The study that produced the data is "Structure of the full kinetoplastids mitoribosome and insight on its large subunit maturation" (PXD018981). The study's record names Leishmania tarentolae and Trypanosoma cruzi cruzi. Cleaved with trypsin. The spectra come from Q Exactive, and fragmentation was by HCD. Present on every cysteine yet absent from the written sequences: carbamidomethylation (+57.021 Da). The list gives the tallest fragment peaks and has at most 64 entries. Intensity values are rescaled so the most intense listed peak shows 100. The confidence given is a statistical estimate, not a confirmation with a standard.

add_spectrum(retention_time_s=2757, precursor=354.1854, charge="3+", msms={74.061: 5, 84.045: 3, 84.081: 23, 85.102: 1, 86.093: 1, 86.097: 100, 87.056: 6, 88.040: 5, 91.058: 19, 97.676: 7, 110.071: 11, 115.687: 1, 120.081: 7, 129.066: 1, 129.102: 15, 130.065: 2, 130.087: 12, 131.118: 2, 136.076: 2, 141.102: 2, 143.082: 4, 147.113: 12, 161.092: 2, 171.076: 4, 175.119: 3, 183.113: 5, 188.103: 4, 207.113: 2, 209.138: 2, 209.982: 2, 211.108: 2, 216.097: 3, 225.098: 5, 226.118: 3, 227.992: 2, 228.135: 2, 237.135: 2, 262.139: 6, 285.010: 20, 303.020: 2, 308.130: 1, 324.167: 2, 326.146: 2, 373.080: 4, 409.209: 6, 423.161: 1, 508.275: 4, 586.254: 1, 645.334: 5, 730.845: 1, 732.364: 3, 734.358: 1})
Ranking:
1) LNTSHVFDK (confident, 99%)
Backbone bonds with an ion: 7 of 8
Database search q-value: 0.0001
Protein match: Uncharacterized protein (LtaPh_2706400, A0A640KK59)
Protein's organism: Leishmania tarentolae
Neutral mass: 1059.534 Da
Residues the ladder does not order: L1-N2
Assignments: 147.113 -> y1, 74.061 -> y1^2+, 262.139 -> y2, 409.209 -> y3, 508.275 -> y4, 645.334 -> y5, 732.364 -> y6, 228.135 -> b2, 129.102 -> y1-H2O, 130.087 -> y1-NH3, 211.108 -> b2-NH3, 188.103 -> int. NT-CO, 209.138 -> int. HV-CO, 216.097 -> int. NT, 225.098 -> int. SH, 237.135 -> int. HV, 324.167 -> int. SHV, 326.146 -> int. TSH, 84.081 -> K-NH3 immonium, 86.097 -> L/I immonium, 87.056 -> N immonium, 88.040 -> D immonium, 110.071 -> H immonium, 120.081 -> F immonium